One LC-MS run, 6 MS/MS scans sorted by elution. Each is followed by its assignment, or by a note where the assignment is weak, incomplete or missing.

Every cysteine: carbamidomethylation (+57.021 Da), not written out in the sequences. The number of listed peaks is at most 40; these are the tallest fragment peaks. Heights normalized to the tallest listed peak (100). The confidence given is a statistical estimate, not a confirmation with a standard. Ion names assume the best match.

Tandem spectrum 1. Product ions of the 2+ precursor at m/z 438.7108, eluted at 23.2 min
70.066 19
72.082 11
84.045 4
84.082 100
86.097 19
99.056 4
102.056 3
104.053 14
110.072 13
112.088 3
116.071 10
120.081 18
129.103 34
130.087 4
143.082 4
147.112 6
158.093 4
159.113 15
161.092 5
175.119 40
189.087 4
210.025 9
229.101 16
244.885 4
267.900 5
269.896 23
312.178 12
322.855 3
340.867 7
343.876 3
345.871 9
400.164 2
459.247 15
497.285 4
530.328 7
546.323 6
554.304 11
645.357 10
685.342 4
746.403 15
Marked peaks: no ion series assigned
Candidates, best first: no peptide assigned

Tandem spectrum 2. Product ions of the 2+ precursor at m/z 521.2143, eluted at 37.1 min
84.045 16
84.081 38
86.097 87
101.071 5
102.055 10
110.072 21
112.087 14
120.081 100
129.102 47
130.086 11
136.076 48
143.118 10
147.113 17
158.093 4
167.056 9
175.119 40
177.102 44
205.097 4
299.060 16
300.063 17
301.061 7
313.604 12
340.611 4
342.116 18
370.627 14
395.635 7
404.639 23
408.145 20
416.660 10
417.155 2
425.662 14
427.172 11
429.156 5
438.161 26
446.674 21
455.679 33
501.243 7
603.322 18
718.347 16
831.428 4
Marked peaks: no ion series assigned
Candidates, best first: none found

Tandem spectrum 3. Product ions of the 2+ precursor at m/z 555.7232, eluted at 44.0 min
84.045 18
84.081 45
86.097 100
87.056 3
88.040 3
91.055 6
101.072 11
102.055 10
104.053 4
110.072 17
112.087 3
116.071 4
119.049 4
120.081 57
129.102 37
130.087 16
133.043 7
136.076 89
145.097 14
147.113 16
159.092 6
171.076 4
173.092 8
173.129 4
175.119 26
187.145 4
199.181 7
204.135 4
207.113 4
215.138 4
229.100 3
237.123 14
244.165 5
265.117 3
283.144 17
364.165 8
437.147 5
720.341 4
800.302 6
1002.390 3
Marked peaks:
* 84.045 = E-H2O immonium
* 84.081 = K-NH3 immonium
* 102.055 = E immonium
* 120.081 = F immonium
* 129.102 = y1-H2O
* 130.087 = y1-NH3
* 133.043 = C(cam) immonium
* 136.076 = Y immonium
* 147.113 = y1
* 204.135 = y2
* 283.144 = a2
* 364.165 = y3
* 437.147 = int(FCE)
* 800.302 = y6
Candidates, best first:
1) YFCEFCGK: 65%
2) none of these: 35%

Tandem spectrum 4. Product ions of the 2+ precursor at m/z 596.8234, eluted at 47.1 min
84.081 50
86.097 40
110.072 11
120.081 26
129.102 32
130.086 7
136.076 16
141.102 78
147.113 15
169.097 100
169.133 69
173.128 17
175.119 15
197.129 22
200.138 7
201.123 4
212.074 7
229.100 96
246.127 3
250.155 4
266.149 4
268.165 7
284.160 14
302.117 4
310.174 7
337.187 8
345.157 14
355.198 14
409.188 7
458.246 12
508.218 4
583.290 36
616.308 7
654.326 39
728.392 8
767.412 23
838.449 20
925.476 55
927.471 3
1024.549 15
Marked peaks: no ion series assigned
Candidates, best first: unidentified

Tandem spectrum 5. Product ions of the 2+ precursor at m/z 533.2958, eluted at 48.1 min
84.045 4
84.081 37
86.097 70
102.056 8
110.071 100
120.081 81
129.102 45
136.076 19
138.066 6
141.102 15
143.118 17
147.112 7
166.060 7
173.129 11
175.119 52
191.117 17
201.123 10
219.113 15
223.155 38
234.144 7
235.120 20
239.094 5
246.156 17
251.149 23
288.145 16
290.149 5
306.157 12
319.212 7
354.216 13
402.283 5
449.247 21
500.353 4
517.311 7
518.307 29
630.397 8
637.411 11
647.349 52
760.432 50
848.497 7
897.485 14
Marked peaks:
* 84.045 = E-H2O immonium
* 86.097 = L/I immonium
* 102.056 = E immonium
* 110.071 = H immonium
* 120.081 = F immonium
* 141.102 = a2
* 175.119 = y1
* 235.120 = int(PH)
* 251.149 = y4-NH3++
* 288.145 = b3-H2O
* 306.157 = b3
* 354.216 = y3-NH3
* 449.247 = y7++
* 518.307 = y4
* 647.349 = y5
* 760.432 = y6
* 897.485 = y7
Candidates, best first:
1) APHIEFPVR: 85%
2) none of these: 15%
Modifications: none | Precursor error: +0.3 ppm | Order not fixed by the main ion series: A1-P2, F6-V8

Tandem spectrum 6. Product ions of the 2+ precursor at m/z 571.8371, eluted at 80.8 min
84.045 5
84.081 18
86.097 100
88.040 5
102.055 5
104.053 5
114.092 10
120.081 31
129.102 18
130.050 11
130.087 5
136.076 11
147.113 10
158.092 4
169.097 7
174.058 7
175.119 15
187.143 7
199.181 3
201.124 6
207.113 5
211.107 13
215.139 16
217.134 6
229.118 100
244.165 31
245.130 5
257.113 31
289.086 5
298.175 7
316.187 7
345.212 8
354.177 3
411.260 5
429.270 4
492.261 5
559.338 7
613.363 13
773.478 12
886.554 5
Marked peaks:
* 84.045 = E-H2O immonium
* 84.081 = K-NH3 immonium
* 86.097 = L/I immonium
* 102.055 = a1
* 129.102 = y1-H2O
* 130.050 = b1
* 130.087 = y1-NH3
* 147.113 = y1
* 201.124 = a2
* 211.107 = b2-H2O
* 229.118 = b2
* 559.338 = y5
Candidates, best first:
1) [Acetyl]-SVLELGELIK: 55%
2) none of these: 45%

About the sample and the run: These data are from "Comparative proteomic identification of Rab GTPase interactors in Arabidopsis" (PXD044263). The sample analysed here came from Arabidopsis thaliana. Recorded for this sample: strain: Col-0; material: roots; treatment: naphthyl acetic acid; dose: 5 µM; time: 3 days after treatment (17 days growth); medium: 0.3x Murashige and Skoog, 1% sucrose, liquid; extract: anti-GFP co-immunoprecipitation of crosslinked microsomes. Digestion protease: trypsin. Spectra from Q Exactive.